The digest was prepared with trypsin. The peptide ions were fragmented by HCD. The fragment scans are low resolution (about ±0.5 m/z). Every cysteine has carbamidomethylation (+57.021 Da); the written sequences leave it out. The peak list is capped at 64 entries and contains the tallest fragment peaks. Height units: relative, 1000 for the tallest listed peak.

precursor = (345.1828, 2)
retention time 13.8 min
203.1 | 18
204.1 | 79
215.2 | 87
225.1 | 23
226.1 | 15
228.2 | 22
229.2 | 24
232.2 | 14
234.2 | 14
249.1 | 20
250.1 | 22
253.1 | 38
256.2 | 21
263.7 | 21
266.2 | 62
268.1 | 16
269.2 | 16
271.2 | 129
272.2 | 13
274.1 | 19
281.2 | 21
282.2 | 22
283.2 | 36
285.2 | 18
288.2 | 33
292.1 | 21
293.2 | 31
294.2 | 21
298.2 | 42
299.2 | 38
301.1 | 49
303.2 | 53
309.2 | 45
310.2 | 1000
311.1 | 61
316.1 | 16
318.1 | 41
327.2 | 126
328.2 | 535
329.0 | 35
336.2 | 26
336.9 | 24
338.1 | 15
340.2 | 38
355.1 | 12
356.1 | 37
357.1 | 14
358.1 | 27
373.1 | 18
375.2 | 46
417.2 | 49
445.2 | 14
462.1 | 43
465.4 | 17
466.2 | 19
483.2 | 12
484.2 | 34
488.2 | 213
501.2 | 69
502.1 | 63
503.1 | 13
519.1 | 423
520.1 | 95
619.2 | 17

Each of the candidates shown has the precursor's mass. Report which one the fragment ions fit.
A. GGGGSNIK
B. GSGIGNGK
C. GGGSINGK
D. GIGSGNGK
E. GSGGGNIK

D; GIGSGNGK.

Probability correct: 0.99
Peak labels: 204.1 = y2 | 318.1 = y3 | 375.2 = y4 | 519.1 = y6 | 228.2 = b3 | 301.1 = y3-NH3 | 520.1 = y6 isotope